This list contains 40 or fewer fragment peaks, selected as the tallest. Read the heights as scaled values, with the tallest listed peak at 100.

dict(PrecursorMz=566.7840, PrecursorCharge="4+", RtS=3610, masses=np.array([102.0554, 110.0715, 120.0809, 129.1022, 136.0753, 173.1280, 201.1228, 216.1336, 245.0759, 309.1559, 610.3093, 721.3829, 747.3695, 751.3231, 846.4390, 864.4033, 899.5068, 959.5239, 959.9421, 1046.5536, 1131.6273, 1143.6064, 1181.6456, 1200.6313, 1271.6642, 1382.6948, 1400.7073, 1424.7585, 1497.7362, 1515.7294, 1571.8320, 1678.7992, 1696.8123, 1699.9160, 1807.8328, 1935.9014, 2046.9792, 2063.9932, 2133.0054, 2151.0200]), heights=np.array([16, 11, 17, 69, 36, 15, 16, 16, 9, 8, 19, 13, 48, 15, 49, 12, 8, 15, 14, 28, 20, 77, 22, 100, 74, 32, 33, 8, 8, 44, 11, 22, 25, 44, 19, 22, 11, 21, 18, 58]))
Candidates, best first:
  ISKQEYDEAGPSIVHRKC[Carbamidomethyl]F (very high)
Elemental formula: C99H154N28O31S; Precursor mass error: +0.6 ppm; Bond coverage: 15 of 18
Assigned peaks:
102.0554 → imm E
110.0715 → imm H
120.0809 → imm F
136.0753 → imm Y
173.1280 → a2
201.1228 → b2
216.1336 → internal SK
245.0759 → internal DE
610.3093 → y4
747.3695 → y5
846.4390 → y6
864.4033 → b7
959.5239 → y7
959.9421 → y16-NH3++
1046.5536 → y8
1143.6064 → y9
1200.6313 → y10
1271.6642 → y11
1382.6948 → y12-H2O
1400.7073 → y12
1497.7362 → y13-H2O
1515.7294 → y13
1678.7992 → y14
1807.8328 → y15
1935.9014 → y16
2046.9792 → y17-NH3
2063.9932 → y17
2133.0054 → y18-H2O
2151.0200 → y18

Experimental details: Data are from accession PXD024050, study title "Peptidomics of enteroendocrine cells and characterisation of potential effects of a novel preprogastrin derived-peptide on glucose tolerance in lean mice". Taxon: Mus musculus. The experiment did not involve protease digestion of the sample. These spectra were measured on Q Exactive.